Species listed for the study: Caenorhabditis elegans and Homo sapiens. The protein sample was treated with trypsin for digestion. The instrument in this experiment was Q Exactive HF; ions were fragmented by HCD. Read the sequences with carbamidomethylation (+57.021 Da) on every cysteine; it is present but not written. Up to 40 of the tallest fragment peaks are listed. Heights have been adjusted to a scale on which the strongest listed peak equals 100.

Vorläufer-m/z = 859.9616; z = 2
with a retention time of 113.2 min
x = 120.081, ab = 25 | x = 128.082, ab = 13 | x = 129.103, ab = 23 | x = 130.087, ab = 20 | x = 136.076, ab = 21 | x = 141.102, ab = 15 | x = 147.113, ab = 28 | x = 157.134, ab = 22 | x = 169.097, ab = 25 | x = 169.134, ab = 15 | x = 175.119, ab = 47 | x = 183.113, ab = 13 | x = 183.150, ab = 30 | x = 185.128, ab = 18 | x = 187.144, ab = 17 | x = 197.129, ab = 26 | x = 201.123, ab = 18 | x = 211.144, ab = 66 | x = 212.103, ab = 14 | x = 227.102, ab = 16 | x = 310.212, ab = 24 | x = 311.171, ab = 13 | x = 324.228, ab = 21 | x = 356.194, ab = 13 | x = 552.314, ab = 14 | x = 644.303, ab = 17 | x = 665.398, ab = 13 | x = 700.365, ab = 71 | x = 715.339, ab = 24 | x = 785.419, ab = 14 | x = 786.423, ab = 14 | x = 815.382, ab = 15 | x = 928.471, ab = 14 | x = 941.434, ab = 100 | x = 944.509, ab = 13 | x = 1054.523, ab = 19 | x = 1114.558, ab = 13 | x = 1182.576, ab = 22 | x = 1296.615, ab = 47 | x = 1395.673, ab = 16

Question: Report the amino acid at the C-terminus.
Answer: It is arginine (R).

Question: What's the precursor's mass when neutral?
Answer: The value is 1717.909 Da, the product of (m/z − 1.00728) and 2.

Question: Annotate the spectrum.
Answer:
| m/z | ion |
|---|---|
| 175.119 | y(1) |
| 644.303 | y(5) |
| 715.339 | y(6) |
| 941.434 | y(8) |
| 1054.523 | y(9) |
| 1182.576 | y(11) |
| 1296.615 | y(12) |
| 211.144 | b(2) |
| 324.228 | b(3) |
| 665.398 | b(7) |
| 183.150 | a(2) |
| 141.102 | internal AP-CO |
| 157.134 | internal AI-CO |
| 169.097 | internal AP |
| 185.128 | internal AI |
| 227.102 | internal PE |
| 310.212 | internal PLV |
| 356.194 | internal NGAI |
| 552.314 | internal PLVNGA |

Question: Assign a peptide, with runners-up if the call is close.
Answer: IPLVNGAIPEAPENER 99%